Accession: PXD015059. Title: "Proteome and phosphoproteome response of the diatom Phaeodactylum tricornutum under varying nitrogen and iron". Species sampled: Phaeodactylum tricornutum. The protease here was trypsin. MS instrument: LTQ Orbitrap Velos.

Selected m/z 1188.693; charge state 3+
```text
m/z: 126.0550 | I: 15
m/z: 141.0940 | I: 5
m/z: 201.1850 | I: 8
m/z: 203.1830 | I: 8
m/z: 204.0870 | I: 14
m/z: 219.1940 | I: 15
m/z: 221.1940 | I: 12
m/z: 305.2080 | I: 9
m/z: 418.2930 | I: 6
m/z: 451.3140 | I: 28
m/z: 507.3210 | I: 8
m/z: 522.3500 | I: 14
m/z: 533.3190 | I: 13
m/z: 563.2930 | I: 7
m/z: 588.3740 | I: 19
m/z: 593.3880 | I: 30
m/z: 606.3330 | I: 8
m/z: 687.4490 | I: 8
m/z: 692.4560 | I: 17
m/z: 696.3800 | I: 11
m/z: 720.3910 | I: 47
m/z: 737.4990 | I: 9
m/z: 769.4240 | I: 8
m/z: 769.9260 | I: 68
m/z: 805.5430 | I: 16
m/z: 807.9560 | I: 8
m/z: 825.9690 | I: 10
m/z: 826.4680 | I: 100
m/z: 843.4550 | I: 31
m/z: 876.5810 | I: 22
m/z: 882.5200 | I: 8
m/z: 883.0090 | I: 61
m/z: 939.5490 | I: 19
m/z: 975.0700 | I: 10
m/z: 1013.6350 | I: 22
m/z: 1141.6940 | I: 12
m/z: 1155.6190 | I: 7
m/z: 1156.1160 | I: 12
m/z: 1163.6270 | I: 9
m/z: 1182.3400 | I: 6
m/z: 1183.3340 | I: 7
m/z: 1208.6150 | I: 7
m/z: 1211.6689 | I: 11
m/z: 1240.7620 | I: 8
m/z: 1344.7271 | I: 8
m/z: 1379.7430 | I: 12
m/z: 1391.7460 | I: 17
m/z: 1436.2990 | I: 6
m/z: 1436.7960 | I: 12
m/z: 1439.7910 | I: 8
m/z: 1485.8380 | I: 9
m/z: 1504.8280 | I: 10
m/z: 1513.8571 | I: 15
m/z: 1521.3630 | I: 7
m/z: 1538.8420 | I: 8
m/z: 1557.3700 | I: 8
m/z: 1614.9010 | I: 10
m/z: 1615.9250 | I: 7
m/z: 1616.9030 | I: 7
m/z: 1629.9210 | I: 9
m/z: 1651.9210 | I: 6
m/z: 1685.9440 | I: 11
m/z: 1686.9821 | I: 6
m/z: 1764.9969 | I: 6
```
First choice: (+304.21)-K(+304.21)ETEDLDVIIIATGSEVQHALVAAK(+304.21) with an M+1 precursor - 0.99
Mods: an iTRAQ 8-plex tag on the N-terminus, an iTRAQ 8-plex tag on K1 and an iTRAQ 8-plex tag on K25 | Chemical formula: C137[13C]21H268N39[15N]3O49 | Explained intensity: 67% | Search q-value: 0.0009 | Residues whose order the peaks leave open: E2-D5, L6-D7, G14-E16
Assignments:
```text
m/z: 126.0550 | I: 15 ?
m/z: 141.0940 | I: 5 ?
m/z: 201.1850 | I: 8 ?
m/z: 203.1830 | I: 8 ?
m/z: 204.0870 | I: 14 ?
m/z: 219.1940 | I: 15 ?
m/z: 221.1940 | I: 12 ?
m/z: 305.2080 | I: 9 ?
m/z: 418.2930 | I: 6 ?
m/z: 451.3140 | I: 28 y1
m/z: 507.3210 | I: 8 y7^2
m/z: 522.3500 | I: 14 y2
m/z: 533.3190 | I: 13 ?
m/z: 563.2930 | I: 7 ?
m/z: 588.3740 | I: 19 ?
m/z: 593.3880 | I: 30 y3
m/z: 606.3330 | I: 8 b5^2
m/z: 687.4490 | I: 8 ?
m/z: 692.4560 | I: 17 y4
m/z: 696.3800 | I: 11 ?
m/z: 720.3910 | I: 47 b7^2
m/z: 737.4990 | I: 9 b1
m/z: 769.4240 | I: 8 ?
m/z: 769.9260 | I: 68 b8^2
m/z: 805.5430 | I: 16 y5
m/z: 807.9560 | I: 8 y13^2
m/z: 825.9690 | I: 10 ?
m/z: 826.4680 | I: 100 b9^2
m/z: 843.4550 | I: 31 ?
m/z: 876.5810 | I: 22 y6
m/z: 882.5200 | I: 8 ?
m/z: 883.0090 | I: 61 b10^2
m/z: 939.5490 | I: 19 b11^2
m/z: 975.0700 | I: 10 b12^2
m/z: 1013.6350 | I: 22 y7
m/z: 1141.6940 | I: 12 y8
m/z: 1155.6190 | I: 7 ?
m/z: 1156.1160 | I: 12 ?
m/z: 1163.6270 | I: 9 ?
m/z: 1182.3400 | I: 6 p-H2O^3
m/z: 1183.3340 | I: 7 ?
m/z: 1208.6150 | I: 7 ?
m/z: 1211.6689 | I: 11 b5
m/z: 1240.7620 | I: 8 y9
m/z: 1344.7271 | I: 8 ?
m/z: 1379.7430 | I: 12 b20^2
m/z: 1391.7460 | I: 17 ?
m/z: 1436.2990 | I: 6 b21^2
m/z: 1436.7960 | I: 12 b21^2 13C
m/z: 1439.7910 | I: 8 b7
m/z: 1485.8380 | I: 9 b22^2
m/z: 1504.8280 | I: 10 ?
m/z: 1513.8571 | I: 15 y12
m/z: 1521.3630 | I: 7 b23^2
m/z: 1538.8420 | I: 8 b8
m/z: 1557.3700 | I: 8 ?
m/z: 1614.9010 | I: 10 y13
m/z: 1615.9250 | I: 7 ?
m/z: 1616.9030 | I: 7 ?
m/z: 1629.9210 | I: 9 ?
m/z: 1651.9210 | I: 6 b9
m/z: 1685.9440 | I: 11 y14
m/z: 1686.9821 | I: 6 ?
m/z: 1764.9969 | I: 6 b10
```